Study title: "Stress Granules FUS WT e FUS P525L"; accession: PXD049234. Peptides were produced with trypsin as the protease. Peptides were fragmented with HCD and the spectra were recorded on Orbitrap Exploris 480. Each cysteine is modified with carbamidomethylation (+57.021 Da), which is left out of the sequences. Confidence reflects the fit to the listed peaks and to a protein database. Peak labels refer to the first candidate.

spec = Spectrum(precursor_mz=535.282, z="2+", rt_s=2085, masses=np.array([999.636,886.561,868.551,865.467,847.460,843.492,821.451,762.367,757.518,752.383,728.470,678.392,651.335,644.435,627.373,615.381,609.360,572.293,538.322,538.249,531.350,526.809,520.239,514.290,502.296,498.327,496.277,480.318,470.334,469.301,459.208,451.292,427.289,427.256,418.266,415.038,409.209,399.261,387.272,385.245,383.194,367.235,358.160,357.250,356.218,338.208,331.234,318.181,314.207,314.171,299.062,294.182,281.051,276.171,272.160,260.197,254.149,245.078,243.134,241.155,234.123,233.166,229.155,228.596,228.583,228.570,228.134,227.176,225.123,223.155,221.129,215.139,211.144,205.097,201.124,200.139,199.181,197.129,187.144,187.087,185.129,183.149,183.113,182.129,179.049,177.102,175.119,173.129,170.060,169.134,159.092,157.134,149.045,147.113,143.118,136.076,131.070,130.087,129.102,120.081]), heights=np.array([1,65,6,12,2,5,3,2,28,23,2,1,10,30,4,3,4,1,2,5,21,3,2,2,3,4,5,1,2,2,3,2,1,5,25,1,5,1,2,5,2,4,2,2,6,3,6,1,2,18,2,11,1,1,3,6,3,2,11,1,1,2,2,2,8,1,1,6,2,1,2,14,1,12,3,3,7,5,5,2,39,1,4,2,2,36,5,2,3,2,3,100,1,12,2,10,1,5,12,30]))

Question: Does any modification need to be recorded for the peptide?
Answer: No, none.

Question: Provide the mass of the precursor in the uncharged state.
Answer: 1068.549 Da. Working: subtract the proton mass 1.00728 from the m/z, then multiply by 2.

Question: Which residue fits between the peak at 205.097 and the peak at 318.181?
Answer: That is a gap of 113.084, so it matches leucine or isoleucine (L/I) (residue mass 113.084).

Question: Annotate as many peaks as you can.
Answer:
120.081,F immonium
129.102,y(1)-H2O
130.087,y(1)-NH3
147.113,y(1)
177.102,a(2)
187.087,b(2)-H2O
205.097,b(2)
276.171,y(2)-H2O
294.182,y(2)
318.181,b(3)
358.160,int LED
409.209,y(3)
459.208,int TLED
520.239,y(4)-H2O
538.249,y(4)
651.335,y(5)
752.383,y(6)
847.460,y(7)-H2O
865.467,y(7)

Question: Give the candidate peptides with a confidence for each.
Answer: GFLTLEDFK, probability 99%
Probable second peptide in the scan: AIEIIISALK (2+, m/z 535.84): b(2) 185.129, y(2) 260.197, b(3) 314.171, y(3) 331.234, y(4) 418.266, b(4) 427.256, y(5) 531.350, y(6) 644.435, y(7) 757.518, y(8) 886.561